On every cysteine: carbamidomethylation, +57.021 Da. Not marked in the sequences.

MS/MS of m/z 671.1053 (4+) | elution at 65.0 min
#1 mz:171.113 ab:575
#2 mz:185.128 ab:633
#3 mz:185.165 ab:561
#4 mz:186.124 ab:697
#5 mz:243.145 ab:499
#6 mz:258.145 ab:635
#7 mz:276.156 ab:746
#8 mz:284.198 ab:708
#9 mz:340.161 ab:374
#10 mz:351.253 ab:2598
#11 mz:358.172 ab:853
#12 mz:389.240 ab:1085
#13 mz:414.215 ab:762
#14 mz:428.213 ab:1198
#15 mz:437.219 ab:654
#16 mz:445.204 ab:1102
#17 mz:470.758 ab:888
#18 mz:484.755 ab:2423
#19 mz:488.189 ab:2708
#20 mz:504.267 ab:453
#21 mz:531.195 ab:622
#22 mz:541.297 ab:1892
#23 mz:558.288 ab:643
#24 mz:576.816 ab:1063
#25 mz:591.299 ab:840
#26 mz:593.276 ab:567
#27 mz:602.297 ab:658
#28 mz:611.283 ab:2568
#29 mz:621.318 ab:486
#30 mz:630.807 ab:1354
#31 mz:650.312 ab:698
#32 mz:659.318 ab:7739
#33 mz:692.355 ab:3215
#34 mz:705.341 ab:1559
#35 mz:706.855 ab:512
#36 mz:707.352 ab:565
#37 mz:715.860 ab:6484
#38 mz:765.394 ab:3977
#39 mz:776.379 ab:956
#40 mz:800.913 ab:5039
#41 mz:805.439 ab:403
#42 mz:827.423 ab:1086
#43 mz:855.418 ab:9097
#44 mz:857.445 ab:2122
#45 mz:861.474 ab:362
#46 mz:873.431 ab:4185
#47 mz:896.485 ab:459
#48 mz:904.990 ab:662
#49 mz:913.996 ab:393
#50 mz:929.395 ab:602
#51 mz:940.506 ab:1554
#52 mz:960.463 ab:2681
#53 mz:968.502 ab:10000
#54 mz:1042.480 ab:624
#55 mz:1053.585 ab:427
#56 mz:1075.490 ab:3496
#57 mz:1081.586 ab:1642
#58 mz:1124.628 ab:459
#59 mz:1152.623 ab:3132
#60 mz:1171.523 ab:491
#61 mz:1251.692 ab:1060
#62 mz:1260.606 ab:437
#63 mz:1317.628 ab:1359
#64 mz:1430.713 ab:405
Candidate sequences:
* MRYVAAYLLAVLGGKDSPANSDLEK - confident
Modifications: none
Formula: C119H193N31O37S
Calculated monoisotopic mass: 2680.3894 Da
Bonds covered: 19 of 24
Order not shown by the fragments: M1-A5, E24-K25
Assigned peaks:
#1 mz:171.113 ab:575 <internal VA>
#2 mz:185.128 ab:633 <internal LA>
#3 mz:185.165 ab:561 <n/a>
#4 mz:186.124 ab:697 <internal GK>
#5 mz:243.145 ab:499 <internal GGK>
#6 mz:258.145 ab:635 <y2-H2O>
#7 mz:276.156 ab:746 <y2>
#8 mz:284.198 ab:708 <internal LAV>
#9 mz:340.161 ab:374 <n/a>
#10 mz:351.253 ab:2598 <n/a>
#11 mz:358.172 ab:853 <internal GGKD>
#12 mz:389.240 ab:1085 <y3>
#13 mz:414.215 ab:762 <n/a>
#14 mz:428.213 ab:1198 <b7++>
#15 mz:437.219 ab:654 <y8++>
#16 mz:445.204 ab:1102 <n/a>
#17 mz:470.758 ab:888 <n/a>
#18 mz:484.755 ab:2423 <b8++>
#19 mz:488.189 ab:2708 <n/a>
#20 mz:504.267 ab:453 <y4>
#21 mz:531.195 ab:622 <n/a>
#22 mz:541.297 ab:1892 <b9++>
#23 mz:558.288 ab:643 <n/a>
#24 mz:576.816 ab:1063 <b10++>
#25 mz:591.299 ab:840 <y5>
#26 mz:593.276 ab:567 <n/a>
#27 mz:602.297 ab:658 <y11++>
#28 mz:611.283 ab:2568 <n/a>
#29 mz:621.318 ab:486 <b5>
#30 mz:630.807 ab:1354 <y12++>
#31 mz:650.312 ab:698 <y13-H2O++>
#32 mz:659.318 ab:7739 <y13++>
#33 mz:692.355 ab:3215 <b6>
#34 mz:705.341 ab:1559 <y6>
#35 mz:706.855 ab:512 <y14-H2O++>
#36 mz:707.352 ab:565 <y14-NH3++>
#37 mz:715.860 ab:6484 <y14++>
#38 mz:765.394 ab:3977 <y15++>
#39 mz:776.379 ab:956 <y7>
#40 mz:800.913 ab:5039 <y16++>
#41 mz:805.439 ab:403 <n/a>
#42 mz:827.423 ab:1086 <a7>
#43 mz:855.418 ab:9097 <b7>
#44 mz:857.445 ab:2122 <n/a>
#45 mz:861.474 ab:362 <b16++>
#46 mz:873.431 ab:4185 <y8>
#47 mz:896.485 ab:459 <b17-NH3++>
#48 mz:904.990 ab:662 <b17++>
#49 mz:913.996 ab:393 <y18++>
#50 mz:929.395 ab:602 <n/a>
#51 mz:940.506 ab:1554 <a8>
#52 mz:960.463 ab:2681 <y9>
#53 mz:968.502 ab:10000 <b8>
#54 mz:1042.480 ab:624 <n/a>
#55 mz:1053.585 ab:427 <a9>
#56 mz:1075.490 ab:3496 <y10>
#57 mz:1081.586 ab:1642 <b9>
#58 mz:1124.628 ab:459 <a10>
#59 mz:1152.623 ab:3132 <b10>
#60 mz:1171.523 ab:491 <n/a>
#61 mz:1251.692 ab:1060 <b11>
#62 mz:1260.606 ab:437 <y12>
#63 mz:1317.628 ab:1359 <y13>
#64 mz:1430.713 ab:405 <y14>

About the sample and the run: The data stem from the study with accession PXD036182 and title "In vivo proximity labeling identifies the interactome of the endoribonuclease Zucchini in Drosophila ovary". Biological source: Drosophila melanogaster. Sample details: material: ovary; genotype: transgenic Zucchini-TurboID; treatment: bait: Zucchini-TurboID; extract: streptavidin-enriched biotinylated peptides. Protease used: trypsin. The spectra come from Orbitrap Eclipse, and fragmentation was by HCD.